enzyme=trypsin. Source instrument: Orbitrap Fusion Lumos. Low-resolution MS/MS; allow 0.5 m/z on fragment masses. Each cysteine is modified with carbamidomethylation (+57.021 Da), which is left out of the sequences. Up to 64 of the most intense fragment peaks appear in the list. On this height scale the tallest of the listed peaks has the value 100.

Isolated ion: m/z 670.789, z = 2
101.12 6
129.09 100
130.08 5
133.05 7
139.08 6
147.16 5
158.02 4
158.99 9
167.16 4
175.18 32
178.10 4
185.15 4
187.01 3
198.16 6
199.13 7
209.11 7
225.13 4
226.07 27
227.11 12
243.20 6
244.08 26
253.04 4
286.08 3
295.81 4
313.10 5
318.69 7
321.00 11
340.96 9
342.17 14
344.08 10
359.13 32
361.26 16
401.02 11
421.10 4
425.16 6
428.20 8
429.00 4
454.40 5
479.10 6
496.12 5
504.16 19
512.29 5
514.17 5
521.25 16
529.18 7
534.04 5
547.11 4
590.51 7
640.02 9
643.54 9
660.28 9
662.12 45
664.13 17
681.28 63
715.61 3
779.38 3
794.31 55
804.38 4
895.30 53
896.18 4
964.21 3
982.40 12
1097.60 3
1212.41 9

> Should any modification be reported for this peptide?
None to report.

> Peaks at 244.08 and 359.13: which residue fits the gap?
The distance between the peaks is 115.05, which fits the residue mass of aspartate (D), 115.03.

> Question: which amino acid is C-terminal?
R (arginine).

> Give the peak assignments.
y1 at 175.18; y2 at 361.26; y3 at 521.25; y4 at 681.28; y5 at 794.31; y6 at 895.30; y7 at 982.40; y9 at 1212.41; b2 at 244.08; b3 at 359.13; b5 at 547.11; b6 at 660.28; y1-NH3 at 158.02; y2-NH3 at 344.08; y3-NH3 at 504.16; y4-NH3 at 664.13; b2-H2O at 226.07; b3-NH3 at 342.17; b4-H2O at 428.20; b5-H2O at 529.18; a1 at 101.12; prec-H2O^2 at 662.12; Imm-W at 158.99; y6 isotope at 896.18

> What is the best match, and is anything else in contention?
KDDSTLCCWR (0.99)

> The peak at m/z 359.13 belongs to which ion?
m/z: 359.13 | Ion: b3 | Description: the first 3 residues (KDD), charge 1+

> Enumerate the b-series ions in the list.
b2, b3, b5 and b6.

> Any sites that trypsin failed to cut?
1, after K1.

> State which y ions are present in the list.
y1, y2, y3, y4, y5, y6, y7 and y9.